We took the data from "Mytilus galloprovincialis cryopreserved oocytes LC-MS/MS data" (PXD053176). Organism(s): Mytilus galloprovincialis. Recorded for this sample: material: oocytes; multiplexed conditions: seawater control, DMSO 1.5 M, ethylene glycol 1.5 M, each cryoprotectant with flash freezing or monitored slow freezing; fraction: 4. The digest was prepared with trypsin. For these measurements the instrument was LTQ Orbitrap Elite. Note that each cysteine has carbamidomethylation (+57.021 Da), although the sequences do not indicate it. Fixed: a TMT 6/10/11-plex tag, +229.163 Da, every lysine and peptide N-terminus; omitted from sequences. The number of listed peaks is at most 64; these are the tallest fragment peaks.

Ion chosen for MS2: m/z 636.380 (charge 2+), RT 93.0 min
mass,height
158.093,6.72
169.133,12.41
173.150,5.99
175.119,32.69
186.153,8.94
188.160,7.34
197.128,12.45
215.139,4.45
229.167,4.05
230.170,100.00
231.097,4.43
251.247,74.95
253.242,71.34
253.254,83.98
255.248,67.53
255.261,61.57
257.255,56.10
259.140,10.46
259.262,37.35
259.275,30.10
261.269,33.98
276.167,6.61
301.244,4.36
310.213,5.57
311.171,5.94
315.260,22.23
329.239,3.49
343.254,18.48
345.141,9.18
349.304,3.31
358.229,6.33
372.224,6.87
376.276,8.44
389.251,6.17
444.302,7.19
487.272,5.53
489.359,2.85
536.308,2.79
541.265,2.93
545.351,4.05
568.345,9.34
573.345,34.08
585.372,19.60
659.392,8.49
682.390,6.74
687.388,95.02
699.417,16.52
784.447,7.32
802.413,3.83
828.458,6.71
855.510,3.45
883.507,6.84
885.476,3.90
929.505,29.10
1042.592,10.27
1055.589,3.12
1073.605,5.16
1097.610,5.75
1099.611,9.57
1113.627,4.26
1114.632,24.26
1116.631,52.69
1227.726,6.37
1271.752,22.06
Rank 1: ITENPVLTR
ID confidence: 0.99
Other possibilities: none close
Theoretical neutral mass: 1270.7448 Da | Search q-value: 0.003 | Neutral mass: 1270.745 Da
Fragment matches: 175.12 is y1; 276.17 is y2; 389.25 is y3; 585.37 is y5; 699.42 is y6; 828.46 is y7; 929.51 is y8; 343.25 is b1; 444.30 is b2; 573.35 is b3; 687.39 is b4; 784.45 is b5; 883.51 is b6; 158.09 is y1-NH3; 259.14 is y2-NH3; 372.22 is y3-NH3; 568.35 is y5-NH3; 682.39 is y6-NH3; 315.26 is a1; 545.35 is a3; 659.39 is a4; 855.51 is a6; 1271.75 is precursor; 310.21 is internal-PVL; 311.17 is internal-NPV; 345.14 is internal-TEN; 230.17 is whole tag